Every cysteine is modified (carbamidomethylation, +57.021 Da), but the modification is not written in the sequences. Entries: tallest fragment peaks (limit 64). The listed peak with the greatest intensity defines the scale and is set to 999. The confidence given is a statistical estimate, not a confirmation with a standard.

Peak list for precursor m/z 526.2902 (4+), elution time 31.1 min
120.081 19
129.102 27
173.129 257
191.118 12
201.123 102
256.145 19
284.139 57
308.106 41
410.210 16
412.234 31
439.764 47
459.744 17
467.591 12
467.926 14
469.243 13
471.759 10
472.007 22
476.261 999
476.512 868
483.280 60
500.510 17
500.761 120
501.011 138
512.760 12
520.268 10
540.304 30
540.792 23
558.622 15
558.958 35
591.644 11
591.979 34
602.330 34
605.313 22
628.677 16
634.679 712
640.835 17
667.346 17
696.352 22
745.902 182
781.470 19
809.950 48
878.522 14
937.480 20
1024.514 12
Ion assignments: y7 (781.470), y8 +P (878.522), y8^2+ (439.764), y9^2+ +S (483.280), y10^2+ +D (540.792), y11^2+ +E (605.313), y12^2+ +A (640.835), y14^2+ +PL (745.902), y15^2+ +K (809.950), y15^3+ (540.304), y16^3+ +W (602.330), y17^3+ +P (634.679), y17^4+ (476.261), b2 +TV (201.123), a2 (173.129), internal PWK (412.234), y17^4+ 13C (476.512)
Putative peptide: TVPWKPLAEDSPPGQKVPR (confidence 0.99)
PTMs: none
Theoretical neutral mass: 2101.1320 Da
Error: -0.2 ppm
Explained intensity: 82%
Measured neutral mass: 2101.132 Da
Order not shown by the fragments: T1-V2, P6-L7, P13-R19

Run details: Conditions of this sample: run type: standard. Fragmentation: HCD. These are synthetic peptides, not a digest.